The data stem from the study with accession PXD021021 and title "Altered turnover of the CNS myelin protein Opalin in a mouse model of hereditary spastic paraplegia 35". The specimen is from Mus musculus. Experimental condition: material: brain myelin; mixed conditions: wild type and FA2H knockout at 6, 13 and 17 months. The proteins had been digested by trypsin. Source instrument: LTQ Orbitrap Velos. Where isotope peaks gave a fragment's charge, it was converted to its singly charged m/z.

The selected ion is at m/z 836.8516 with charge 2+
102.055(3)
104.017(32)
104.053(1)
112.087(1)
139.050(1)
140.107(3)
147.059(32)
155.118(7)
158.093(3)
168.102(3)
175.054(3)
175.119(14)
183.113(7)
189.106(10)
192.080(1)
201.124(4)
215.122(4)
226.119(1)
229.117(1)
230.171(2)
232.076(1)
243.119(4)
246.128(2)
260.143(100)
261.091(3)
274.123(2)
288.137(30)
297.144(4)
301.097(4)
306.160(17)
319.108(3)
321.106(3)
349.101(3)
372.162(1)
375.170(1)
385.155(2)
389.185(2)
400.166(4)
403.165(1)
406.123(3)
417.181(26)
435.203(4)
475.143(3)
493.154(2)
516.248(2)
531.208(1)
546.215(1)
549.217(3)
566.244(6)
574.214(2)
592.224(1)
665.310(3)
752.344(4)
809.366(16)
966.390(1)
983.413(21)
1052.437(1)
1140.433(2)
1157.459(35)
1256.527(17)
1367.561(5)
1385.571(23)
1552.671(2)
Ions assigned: 102.055 E immonium; 104.053 M immonium; 112.087 R-NH3 immonium; 147.059 a1; 158.093 y1-NH3; 175.119 y1; 201.124 internal EV-CO; 229.117 internal EV; 232.076 internal C(pam)G; 246.128 internal VC(pam)-CO; 260.143 a2; 261.091 internal ME; 274.123 internal VC(pam); 288.137 b2; 301.097 internal C(pam)GS-H2O; 306.160 y2; 319.108 internal C(pam)GS; 321.106 internal C(pam)C(pam)-CO; 349.101 internal C(pam)C(pam); 375.170 internal GSVM; 385.155 internal EVC(pam)-H2O; 389.185 a3; 403.165 internal EVC(pam); 406.123 internal C(pam)C(pam)G; 417.181 b3; 435.203 y3; 493.154 internal C(pam)C(pam)GS; 516.248 b4; 549.217 y4-NH3; 566.244 y4; 665.310 y5; 752.344 y6; 809.366 y7; 966.390 y8-NH3; 983.413 y8; 1140.433 y9-NH3; 1157.459 y9; 1256.527 y10; 1367.561 b11; 1385.571 y11
Call: C(pam)IEVC(pam)C(pam)GSVMEMR (0.99)
Error: -1.5 ppm | Backbone bonds with an ion: 11 of 12 | Observed mass: 1671.689 Da